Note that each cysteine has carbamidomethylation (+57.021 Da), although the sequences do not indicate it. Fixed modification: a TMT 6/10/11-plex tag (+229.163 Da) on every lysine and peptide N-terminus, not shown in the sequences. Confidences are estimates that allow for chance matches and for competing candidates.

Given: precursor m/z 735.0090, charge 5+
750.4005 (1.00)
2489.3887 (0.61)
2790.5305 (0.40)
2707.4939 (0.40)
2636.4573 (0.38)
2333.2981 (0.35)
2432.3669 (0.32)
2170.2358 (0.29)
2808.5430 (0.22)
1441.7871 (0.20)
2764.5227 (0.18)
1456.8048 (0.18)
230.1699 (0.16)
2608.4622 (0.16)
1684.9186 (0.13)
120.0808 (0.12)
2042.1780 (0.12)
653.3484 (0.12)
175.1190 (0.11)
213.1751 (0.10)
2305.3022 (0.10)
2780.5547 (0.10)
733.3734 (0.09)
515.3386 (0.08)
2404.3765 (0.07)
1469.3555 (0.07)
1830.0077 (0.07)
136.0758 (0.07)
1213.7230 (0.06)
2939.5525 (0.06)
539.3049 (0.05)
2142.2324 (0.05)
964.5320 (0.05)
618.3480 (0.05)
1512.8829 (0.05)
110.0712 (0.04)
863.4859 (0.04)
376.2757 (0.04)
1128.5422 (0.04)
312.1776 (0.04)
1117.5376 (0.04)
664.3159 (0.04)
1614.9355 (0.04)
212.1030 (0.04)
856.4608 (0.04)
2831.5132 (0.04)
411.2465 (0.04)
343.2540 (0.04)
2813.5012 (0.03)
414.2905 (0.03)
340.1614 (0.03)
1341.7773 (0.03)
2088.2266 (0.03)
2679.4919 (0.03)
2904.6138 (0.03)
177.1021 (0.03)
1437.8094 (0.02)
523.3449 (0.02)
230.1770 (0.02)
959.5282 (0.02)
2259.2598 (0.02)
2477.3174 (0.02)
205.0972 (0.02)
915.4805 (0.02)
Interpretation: LATPEDKQDIDKQYVGFATLPNQVHR
Posterior probability: 0.99
Modified residues: only the fixed ones
Theoretical neutral mass: 3670.0087 Da
Precursor mass error: -0.0 ppm
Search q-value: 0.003
Residues the ladder does not order: P4-D6, I10-D11
Matched peaks: y1 = 175.1190, y2 = 312.1776, y3 = 411.2465, y4 = 539.3049, y5 = 653.3484, y6 = 750.4005, y7 = 863.4859, y8 = 964.5320, b1 = 343.2540, b2 = 414.2905, b3 = 515.3386, b6 = 856.4608, b7 = 1213.7230, b8 = 1341.7773, b9 = 1456.8048, b11 = 1684.9186, b12 = 2042.1780, b13 = 2170.2358, b14 = 2333.2981, b15 = 2432.3669, b16 = 2489.3887, b17 = 2636.4573, b18 = 2707.4939, b19 = 2808.5430, y6-17 = 733.3734, b19-18 = 2790.5305, b20-17 = 2904.6138, a13 = 2142.2324, a14 = 2305.3022, a15 = 2404.3765, a17 = 2608.4622, a18 = 2679.4919, a19 = 2780.5547, internal GF-28 = 177.1021, internal GF = 205.0972, internal PN = 212.1030, internal PNQ = 340.1614, H immonium = 110.0712, F immonium = 120.0808, Y immonium = 136.0758, intact tag = 230.1699

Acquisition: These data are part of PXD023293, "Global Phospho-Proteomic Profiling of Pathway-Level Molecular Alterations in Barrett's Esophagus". The sample was taken from Homo sapiens. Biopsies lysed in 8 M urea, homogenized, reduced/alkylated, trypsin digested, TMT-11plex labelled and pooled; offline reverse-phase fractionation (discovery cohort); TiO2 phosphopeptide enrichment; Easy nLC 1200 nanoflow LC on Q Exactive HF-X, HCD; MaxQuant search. Experimental condition: material: esophageal biopsy; multiplexed: Barrett's esophagus, paired adjacent normal and non-Barrett's control biopsies. The peptides result from digestion with trypsin. Spectrometer: Q Exactive HF-X. Processing: isotope clusters collapsed and converted to charge 1; other peaks left as measured.